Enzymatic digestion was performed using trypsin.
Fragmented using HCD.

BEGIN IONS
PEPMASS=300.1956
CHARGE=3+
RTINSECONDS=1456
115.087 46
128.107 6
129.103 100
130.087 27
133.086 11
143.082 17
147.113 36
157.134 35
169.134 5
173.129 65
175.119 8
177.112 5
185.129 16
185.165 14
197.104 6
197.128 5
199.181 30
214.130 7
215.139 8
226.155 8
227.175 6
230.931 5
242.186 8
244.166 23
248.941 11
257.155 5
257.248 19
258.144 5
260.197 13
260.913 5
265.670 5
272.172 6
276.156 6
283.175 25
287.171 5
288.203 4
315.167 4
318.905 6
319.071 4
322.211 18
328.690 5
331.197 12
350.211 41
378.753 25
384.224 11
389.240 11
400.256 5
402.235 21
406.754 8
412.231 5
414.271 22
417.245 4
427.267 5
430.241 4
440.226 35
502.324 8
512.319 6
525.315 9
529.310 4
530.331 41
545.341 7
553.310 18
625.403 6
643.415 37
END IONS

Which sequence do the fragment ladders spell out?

The precursor, m/z 300.1956 with charge state 3+, has neutral mass 897.565 Da.

y ladder from the C-terminus, baseline water + proton = 19.018:
y1 147.113: +128.095 = K
y2 244.166: +97.053 = P
y3 331.197: +87.031 = S
y4 402.235: +71.038 = A
y5 530.331: +128.096 = K
y6 643.415: +113.084 = L/I
Step from the last y ion to MH+: 255.16 = possibly R + V (order not shown)

Combined: [gap 255.16]LKASPK. These steps give only the mass of each gap. Mass does not tell L from I, so L stands for either.

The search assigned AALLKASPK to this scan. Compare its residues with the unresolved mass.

255.16 = AAL (calculated 255.158)
The peptide's calculated mass is 897.565 Da.

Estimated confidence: near certain, 99%
Annotation: 115.087 [a2], 129.103 [y1-H2O], 130.087 [y1-NH3], 143.082 [b2], 147.113 [y1], 226.155 [y2-H2O], 244.166 [y2], 257.155 [y5-NH3++], 265.670 [y5++], 287.171 [int KAS], 322.211 [y6++], 331.197 [y3], 378.753 [y7++], 384.224 [y4-H2O], 400.256 [int LKAS], 402.235 [y4], 414.271 [y8++], 512.319 [y5-H2O], 530.331 [y5], 625.403 [y6-H2O], 643.415 [y6]